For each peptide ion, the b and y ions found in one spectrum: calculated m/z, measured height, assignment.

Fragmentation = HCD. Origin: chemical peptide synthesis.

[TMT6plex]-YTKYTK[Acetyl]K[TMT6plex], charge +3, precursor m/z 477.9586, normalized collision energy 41
```
273.694 | 0.09 [y(2)²⁺]
324.218 | 0.04 [y(3)²⁺]
376.276 | 1.00 [y(1)]
546.381 | 0.69 [y(2)]
622.376 | 0.30 [b(3)]
647.429 | 0.31 [y(3)]
785.440 | 0.02 [b(4)]
810.492 | 0.11 [y(4)]
886.487 | 0.02 [b(5)]
```

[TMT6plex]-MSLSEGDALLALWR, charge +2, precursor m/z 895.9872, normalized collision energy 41
```
175.119 | 0.90 [y(1)]
361.211 | 0.79 [b(1)]
448.243 | 0.72 [b(2)]
474.282 | 0.14 [y(3)]
545.319 | 0.18 [y(4)]
561.327 | 0.40 [b(3)]
648.359 | 0.30 [b(4)]
658.404 | 0.10 [y(5)]
771.488 | 0.08 [y(6)]
777.401 | 0.19 [b(5)]
834.423 | 0.08 [b(6)]
842.525 | 1.00 [y(7)]
949.450 | 0.78 [b(7)]
957.552 | 0.04 [y(8)]
1014.573 | 0.22 [y(9)]
1020.487 | 0.70 [b(8)]
1133.571 | 0.37 [b(9)]
1143.616 | 0.06 [y(10)]
1230.648 | 0.16 [y(11)]
1246.655 | 0.12 [b(10)]
1317.692 | 0.07 [b(11)]
1343.732 | 0.07 [y(12)]
1430.776 | 0.16 [b(12)]
1616.856 | 0.05 [b(13)]
```

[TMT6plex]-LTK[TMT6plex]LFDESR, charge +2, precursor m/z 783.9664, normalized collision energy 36
```
175.119 | 0.32 [y(1)]
262.151 | 0.85 [y(2)]
343.254 | 0.20 [b(1)]
391.194 | 1.00 [y(3)]
444.302 | 0.07 [b(2)]
457.826 | 0.05 [b(4)²⁺]
506.221 | 0.07 [y(4)]
531.360 | 0.06 [b(5)²⁺]
562.319 | 0.03 [y(7)²⁺]
588.873 | 0.38 [b(6)²⁺]
612.843 | 0.07 [y(8)²⁺]
653.289 | 0.07 [y(5)]
653.395 | 0.10 [b(7)²⁺]
696.911 | 0.11 [b(8)²⁺]
766.373 | 0.07 [y(6)]
801.560 | 0.14 [b(3)]
914.644 | 0.11 [b(4)]
1061.712 | 0.08 [b(5)]
1123.631 | 0.07 [y(7)]
1176.739 | 0.80 [b(6)]
1224.679 | 0.21 [y(8)]
1305.782 | 0.25 [b(7)]
1392.814 | 0.23 [b(8)]
```

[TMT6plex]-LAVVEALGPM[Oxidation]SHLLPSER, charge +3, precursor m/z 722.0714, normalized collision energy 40
```
175.119 | 0.32 [y(1)]
304.162 | 0.02 [y(2)]
343.254 | 0.35 [b(1)]
391.194 | 0.03 [y(3)]
414.291 | 0.45 [b(2)]
426.240 | 0.06 [y(7)²⁺]
469.756 | 0.03 [y(8)²⁺]
488.246 | 0.74 [y(4)]
513.360 | 0.74 [b(3)]
591.800 | 0.03 [y(10)²⁺]
601.330 | 0.49 [y(5)]
612.428 | 0.53 [b(4)]
620.311 | 0.04 [y(11)²⁺]
714.414 | 0.46 [y(6)]
741.471 | 1.00 [b(5)]
782.442 | 0.02 [b(13)²⁺]
812.508 | 0.79 [b(6)]
851.473 | 0.24 [y(7)]
925.592 | 0.25 [b(7)]
938.505 | 0.28 [y(8)]
982.613 | 0.30 [b(8)]
995.548 | 0.04 [b(17)²⁺]
1085.541 | 0.02 [y(9)]
1239.615 | 0.04 [y(11)]
```

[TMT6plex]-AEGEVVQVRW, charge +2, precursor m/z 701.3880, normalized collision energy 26
```
301.207 | 0.21 [b(1)]
430.250 | 0.41 [b(2)]
588.325 | 0.12 [y(4)]
599.343 | 1.00 [b(9)²⁺]
616.314 | 0.34 [b(4)]
715.382 | 0.49 [b(5)]
786.462 | 0.30 [y(6)]
814.451 | 0.40 [b(6)]
942.509 | 0.43 [b(7)]
972.526 | 0.42 [y(8)]
1041.578 | 0.25 [b(8)]
1101.569 | 0.31 [y(9)]
```

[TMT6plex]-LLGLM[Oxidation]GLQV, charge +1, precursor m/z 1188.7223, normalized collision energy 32
```
246.145 | 0.07 [y(2)]
343.254 | 0.81 [b(1)]
456.338 | 0.79 [b(2)]
513.360 | 0.78 [b(3)]
626.444 | 1.00 [b(4)]
773.479 | 0.26 [b(5)]
830.501 | 0.23 [b(6)]
943.585 | 0.31 [b(7)]
1071.643 | 0.17 [b(8)]
```

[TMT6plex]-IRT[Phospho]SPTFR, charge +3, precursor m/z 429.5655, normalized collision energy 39
```
175.119 | 1.00 [y(1)]
250.181 | 0.54 [b(2)²⁺]
260.648 | 0.19 [y(4)²⁺]
322.187 | 0.20 [y(2)]
340.688 | 0.15 [b(3)²⁺]
343.254 | 0.36 [b(1)]
423.235 | 0.40 [y(3)]
499.355 | 0.02 [b(2)]
520.288 | 0.84 [y(4)]
607.320 | 0.31 [y(5)]
```

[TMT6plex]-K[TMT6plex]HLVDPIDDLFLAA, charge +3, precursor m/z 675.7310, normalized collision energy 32
```
161.092 | 0.06 [y(2)]
274.176 | 0.02 [y(3)]
419.289 | 0.02 [b(3)²⁺]
468.823 | 0.03 [b(4)²⁺]
526.337 | 0.29 [b(5)²⁺]
574.863 | 0.04 [b(6)²⁺]
631.405 | 0.04 [b(7)²⁺]
688.919 | 0.09 [b(8)²⁺]
746.432 | 1.00 [b(9)²⁺]
802.974 | 0.79 [b(10)²⁺]
876.508 | 0.30 [b(11)²⁺]
936.639 | 0.02 [b(4)]
1051.666 | 0.05 [b(5)]
```

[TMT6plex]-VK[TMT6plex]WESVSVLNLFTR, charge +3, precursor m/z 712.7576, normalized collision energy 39
```
175.119 | 0.66 [y(1)]
276.167 | 0.11 [y(2)]
329.239 | 0.36 [b(1)]
343.752 | 0.51 [b(2)²⁺]
423.235 | 0.14 [y(3)]
436.792 | 0.31 [b(3)²⁺]
501.313 | 1.00 [b(4)²⁺]
536.319 | 0.15 [y(4)]
544.829 | 0.79 [b(5)²⁺]
594.363 | 0.41 [b(6)²⁺]
637.879 | 0.79 [b(7)²⁺]
650.362 | 0.20 [y(5)]
686.497 | 0.03 [b(2)]
687.413 | 0.54 [b(8)²⁺]
743.955 | 0.40 [b(9)²⁺]
763.446 | 0.23 [y(6)]
800.977 | 0.50 [b(10)²⁺]
857.519 | 0.16 [b(11)²⁺]
904.517 | 0.23 [y(13)²⁺]
949.547 | 0.32 [y(8)]
981.577 | 0.09 [b(13)²⁺]
1001.618 | 0.03 [b(4)]
1048.615 | 0.09 [y(9)]
1088.651 | 0.03 [b(5)]
1135.647 | 0.21 [y(10)]
1187.719 | 0.01 [b(6)]
1264.690 | 0.06 [y(11)]
1274.751 | 0.03 [b(7)]
1450.769 | 0.03 [y(12)]
```

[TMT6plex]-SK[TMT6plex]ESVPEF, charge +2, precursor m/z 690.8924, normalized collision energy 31
```
166.086 | 0.01 [y(1)]
295.129 | 0.03 [y(2)]
317.202 | 0.02 [b(1)]
392.182 | 0.52 [y(3)]
445.771 | 0.35 [b(4)²⁺]
491.250 | 0.02 [y(4)]
495.305 | 1.00 [b(5)²⁺]
543.832 | 0.09 [b(6)²⁺]
608.353 | 0.63 [b(7)²⁺]
674.460 | 0.02 [b(2)]
803.503 | 0.06 [b(3)]
890.535 | 0.28 [b(4)]
989.603 | 0.71 [b(5)]
1064.583 | 0.02 [y(7)]
1215.698 | 0.01 [b(7)]
```

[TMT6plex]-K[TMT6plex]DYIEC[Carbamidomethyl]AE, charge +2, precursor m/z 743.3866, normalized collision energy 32
```
148.060 | 0.12 [y(1)]
219.098 | 0.15 [y(2)]
379.128 | 0.15 [y(3)]
489.805 | 0.50 [b(4)²⁺]
508.171 | 0.02 [y(4)]
554.326 | 1.00 [b(5)²⁺]
587.428 | 0.08 [b(1)]
634.341 | 0.88 [b(6)²⁺]
669.860 | 0.33 [b(7)²⁺]
702.455 | 0.24 [b(2)]
865.518 | 0.14 [b(3)]
978.602 | 0.11 [b(4)]
1107.645 | 0.14 [b(5)]
```